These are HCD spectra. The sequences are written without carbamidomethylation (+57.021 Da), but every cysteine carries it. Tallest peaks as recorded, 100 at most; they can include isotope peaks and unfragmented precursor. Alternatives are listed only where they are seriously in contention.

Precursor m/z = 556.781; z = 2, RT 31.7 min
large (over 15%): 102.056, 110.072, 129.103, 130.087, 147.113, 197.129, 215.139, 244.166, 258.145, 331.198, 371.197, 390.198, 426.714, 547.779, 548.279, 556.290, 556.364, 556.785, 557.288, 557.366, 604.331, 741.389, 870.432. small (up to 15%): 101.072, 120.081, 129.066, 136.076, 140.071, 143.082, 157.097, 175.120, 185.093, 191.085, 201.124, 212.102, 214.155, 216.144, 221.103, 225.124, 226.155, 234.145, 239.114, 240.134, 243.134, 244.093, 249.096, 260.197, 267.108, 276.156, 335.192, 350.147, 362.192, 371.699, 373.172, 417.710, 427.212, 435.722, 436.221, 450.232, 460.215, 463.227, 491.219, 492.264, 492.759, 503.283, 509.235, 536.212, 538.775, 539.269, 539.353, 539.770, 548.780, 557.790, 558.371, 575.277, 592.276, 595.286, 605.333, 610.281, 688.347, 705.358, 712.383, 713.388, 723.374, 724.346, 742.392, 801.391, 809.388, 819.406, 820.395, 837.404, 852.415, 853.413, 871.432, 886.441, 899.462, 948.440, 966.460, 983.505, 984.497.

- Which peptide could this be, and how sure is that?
  Q(deam)IEHTLNEK
Confidence: 99%

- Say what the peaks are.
  y1 at 147.11, y2 at 276.16, y3 at 390.20, y4 at 503.28, y5 at 604.33, y6 at 741.39, y6^2+ at 371.20, y7 at 870.43, y7^2+ at 435.72, y8 at 983.51, y8^2+ at 492.26, b2 at 243.13, b4 at 509.24, b5 at 610.28, b6 at 723.37, b6^2+ at 362.19, b7 at 837.40, b8 at 966.46, y1-18 at 129.10, y1-17 at 130.09, y2-18 at 258.15, y3-17 at 373.17, y7-18 at 852.42, y7-18^2+ at 426.71, b2-18 at 225.12, b4-18 at 491.22, b5-18 at 592.28, b6-18 at 705.36, b7-18 at 819.41, b7-17 at 820.40, b8-18 at 948.44, a1 at 102.06, a2 at 215.14, prec-18^2+ at 547.78, prec^2+ at 556.79, internal-HT-18 at 221.10, internal-HT at 239.11, internal-NE at 244.09, internal-EH at 267.11, imm(H) at 110.07, a2 M+1 at 216.14, y6^2+ M+1 at 371.70, y7-18^2+ M+1 at 427.21, y7^2+ M+1 at 436.22, prec-18^2+ M+1 at 548.28, prec-18^2+ M+2 at 548.78, y5 M+1 at 605.33, y6 M+1 at 742.39, y7-18 M+1 at 853.41, y7 M+1 at 871.43

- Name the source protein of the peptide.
  cAMP-dependent protein kinase catalytic subunit alpha (PRKACA, P17612), residues 85 to 93 (other genes whose proteins hold it: 1).

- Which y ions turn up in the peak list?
  y1, y2, y3, y4, y5, y6, y7 and y8.